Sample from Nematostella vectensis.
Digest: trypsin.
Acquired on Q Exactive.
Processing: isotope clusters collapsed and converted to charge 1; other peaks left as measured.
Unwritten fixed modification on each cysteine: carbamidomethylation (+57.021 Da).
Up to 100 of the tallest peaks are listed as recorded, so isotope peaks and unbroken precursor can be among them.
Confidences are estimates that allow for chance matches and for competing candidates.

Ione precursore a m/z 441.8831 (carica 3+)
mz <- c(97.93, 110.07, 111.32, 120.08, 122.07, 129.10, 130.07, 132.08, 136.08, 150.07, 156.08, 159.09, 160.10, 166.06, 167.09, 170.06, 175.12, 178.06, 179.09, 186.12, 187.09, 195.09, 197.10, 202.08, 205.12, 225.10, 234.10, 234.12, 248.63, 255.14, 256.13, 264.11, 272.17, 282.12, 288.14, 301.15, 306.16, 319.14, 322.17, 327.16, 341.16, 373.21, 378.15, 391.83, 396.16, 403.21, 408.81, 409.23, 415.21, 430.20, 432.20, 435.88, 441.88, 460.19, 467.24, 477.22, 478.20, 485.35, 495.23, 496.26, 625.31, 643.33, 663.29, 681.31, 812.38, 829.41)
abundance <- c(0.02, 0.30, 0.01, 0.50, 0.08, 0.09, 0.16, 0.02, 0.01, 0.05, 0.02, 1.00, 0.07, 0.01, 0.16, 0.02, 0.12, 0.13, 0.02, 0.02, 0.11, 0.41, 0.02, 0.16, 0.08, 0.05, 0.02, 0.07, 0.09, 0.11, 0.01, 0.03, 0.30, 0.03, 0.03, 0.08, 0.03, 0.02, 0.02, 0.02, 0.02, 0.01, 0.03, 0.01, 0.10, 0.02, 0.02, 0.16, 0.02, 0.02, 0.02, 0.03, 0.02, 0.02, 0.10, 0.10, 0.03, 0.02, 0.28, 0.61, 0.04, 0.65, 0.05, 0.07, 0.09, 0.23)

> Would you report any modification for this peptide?
No, none to report.

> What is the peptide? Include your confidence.
1) GHSNVWFSHPR 99%

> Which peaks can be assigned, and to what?
H immonium (110.07); F immonium (120.08); W immonium (159.09); W immonium isotope (160.10); a_2+ (167.09); y_1+ (175.12); b_2+ (195.09); int HS-CO (197.10); int SN (202.08); y_3++ (205.12); int HS (225.10); y_4++ (248.63); y_2-NH3+ (255.14); b_3-H2O+ (264.11); y_2+ (272.17); b_3+ (282.12); int SNV (301.15); y_5++ (322.17); b_6++ (341.16); b_4-H2O+ (378.15); b_4+ (396.16); y_3+ (409.23); y_6++ (415.21); precursor-H2O+++ (435.88); precursor+++ (441.88); a_5+ (467.24); b_5-H2O+ (477.22); b_5-NH3+ (478.20); b_5+ (495.23); y_4+ (496.26); y_5+ (643.33); b_6+ (681.31); y_6-NH3+ (812.38); y_6+ (829.41)

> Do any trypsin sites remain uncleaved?
No, none.

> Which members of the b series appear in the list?
b2, b3, b4, b5 and b6.

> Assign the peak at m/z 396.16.
The identity of the m/z 396.16 peak is b_4+: the first 4 residues (GHSN), charge 1+.